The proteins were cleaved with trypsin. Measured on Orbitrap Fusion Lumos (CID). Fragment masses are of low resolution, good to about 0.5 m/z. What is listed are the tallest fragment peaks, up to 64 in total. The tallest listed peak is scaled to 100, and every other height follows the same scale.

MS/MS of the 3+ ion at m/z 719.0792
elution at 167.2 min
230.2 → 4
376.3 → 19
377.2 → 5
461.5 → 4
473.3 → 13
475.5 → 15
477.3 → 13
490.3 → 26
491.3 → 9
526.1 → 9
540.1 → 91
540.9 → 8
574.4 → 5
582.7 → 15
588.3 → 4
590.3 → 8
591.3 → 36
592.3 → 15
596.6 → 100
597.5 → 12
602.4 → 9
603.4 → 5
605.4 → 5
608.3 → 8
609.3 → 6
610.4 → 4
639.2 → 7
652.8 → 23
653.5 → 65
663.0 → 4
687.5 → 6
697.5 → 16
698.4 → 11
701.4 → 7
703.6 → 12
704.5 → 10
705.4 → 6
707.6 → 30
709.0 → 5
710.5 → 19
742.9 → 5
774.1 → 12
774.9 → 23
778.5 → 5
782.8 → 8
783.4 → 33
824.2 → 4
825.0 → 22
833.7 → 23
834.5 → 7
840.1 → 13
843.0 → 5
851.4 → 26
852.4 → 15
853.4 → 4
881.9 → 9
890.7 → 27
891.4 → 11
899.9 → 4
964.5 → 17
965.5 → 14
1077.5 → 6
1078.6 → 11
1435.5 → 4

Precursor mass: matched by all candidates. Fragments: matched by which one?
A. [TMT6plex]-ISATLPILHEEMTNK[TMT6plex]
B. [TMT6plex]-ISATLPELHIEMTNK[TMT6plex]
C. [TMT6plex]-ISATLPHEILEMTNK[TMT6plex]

C, namely [TMT6plex]-ISATLPHEILEMTNK[TMT6plex]. For the b and y ions, the match counts are 10 for A, 12 for B and 16 for C.

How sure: 0.99
Annotated peaks: y1 376.3; y1 M+1 377.2; y2-17 or a3 473.3; b7^2 475.5; y2 490.3; y2 M+1 491.3; b8^2 540.1; y3 591.3; y3 M+1 592.3; b9^2 596.6; b4 602.4; b10^2 652.8; a5 687.5; b5-18 697.5; b12-18^2 774.1; b12^2 782.8; b13^2 833.7; y5-17 834.5; y5 851.4; y5 M+1 852.4; b14^2 890.7; y6 964.5; y7 1077.5; b8 1078.6